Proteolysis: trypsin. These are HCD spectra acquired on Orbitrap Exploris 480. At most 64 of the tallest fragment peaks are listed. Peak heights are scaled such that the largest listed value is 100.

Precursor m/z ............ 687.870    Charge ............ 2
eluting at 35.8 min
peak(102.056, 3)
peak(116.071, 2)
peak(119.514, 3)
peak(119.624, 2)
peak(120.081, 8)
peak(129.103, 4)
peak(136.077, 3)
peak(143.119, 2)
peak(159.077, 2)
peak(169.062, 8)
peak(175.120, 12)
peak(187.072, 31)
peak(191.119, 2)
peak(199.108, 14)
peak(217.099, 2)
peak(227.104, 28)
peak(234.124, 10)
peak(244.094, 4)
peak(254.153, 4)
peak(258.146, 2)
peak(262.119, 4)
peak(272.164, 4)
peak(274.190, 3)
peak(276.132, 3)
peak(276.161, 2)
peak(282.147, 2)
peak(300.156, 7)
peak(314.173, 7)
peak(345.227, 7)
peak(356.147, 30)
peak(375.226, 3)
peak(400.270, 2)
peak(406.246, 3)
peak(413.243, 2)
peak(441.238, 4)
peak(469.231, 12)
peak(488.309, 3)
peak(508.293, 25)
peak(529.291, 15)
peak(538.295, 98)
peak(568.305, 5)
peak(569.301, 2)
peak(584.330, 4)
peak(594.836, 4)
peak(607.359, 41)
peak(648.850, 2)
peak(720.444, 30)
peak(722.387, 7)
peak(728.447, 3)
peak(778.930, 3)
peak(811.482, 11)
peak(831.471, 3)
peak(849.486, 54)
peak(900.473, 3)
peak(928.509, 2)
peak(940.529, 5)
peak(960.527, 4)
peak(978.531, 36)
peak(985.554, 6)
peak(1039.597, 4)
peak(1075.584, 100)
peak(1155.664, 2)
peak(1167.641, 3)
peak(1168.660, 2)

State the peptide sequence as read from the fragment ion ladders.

Precursor at m/z 687.870 and 2+, hence neutral mass 1373.725 Da.

y series, reading in from the C-terminus, initial value water plus a proton (19.018):
y1 175.120: +156.102 = R
y2 274.190: +99.070 = V
y3 345.227: +71.037 = A
y4 508.293: +163.066 = Y
y5 607.359: +99.066 = V
y6 720.444: +113.085 = L/I
y7 849.486: +129.042 = E
y8 978.531: +129.045 = E
y9 1075.584: +97.053 = P
Interval from the last y ion to the full peptide (MH+): 299.15 = a mass that would fit L/I + W

Series: b; read from: N-terminus; start: a proton (1.007):
b ion 187.072: +186.065 = a mass that would fit W, or A + D, or E + G
b ion 300.156: +113.084 = L/I

From these steps alone: {186.065}LPEELVYAVR. Mass does not tell L from I, so L stands for either.

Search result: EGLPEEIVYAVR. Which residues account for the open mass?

186.065 Da is EG, whose residues add up to 186.064.
The whole peptide comes to 1373.719 Da, against 1373.725 measured.

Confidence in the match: very strong
Peak annotations: 102.056 = a(1), 136.077 = Imm-Y, 159.077 = a(2), 169.062 = b(2)-H2O, 175.120 = y(1), 187.072 = b(2), 199.108 = internal PE-CO, 227.104 = internal PE, 272.164 = a(3), 274.190 = y(2), 282.147 = b(3)-H2O, 300.156 = b(3), 345.227 = y(3), 356.147 = internal PEE, 469.231 = internal LPEE, 508.293 = y(4), 529.291 = y(9)-H2O^2, 538.295 = y(9)^2, 568.305 = internal PEEIV, 594.836 = y(10)^2, 607.359 = y(5), 720.444 = y(6), 831.471 = y(7)-H2O, 849.486 = y(7), 960.527 = y(8)-H2O, 978.531 = y(8), 1075.584 = y(9)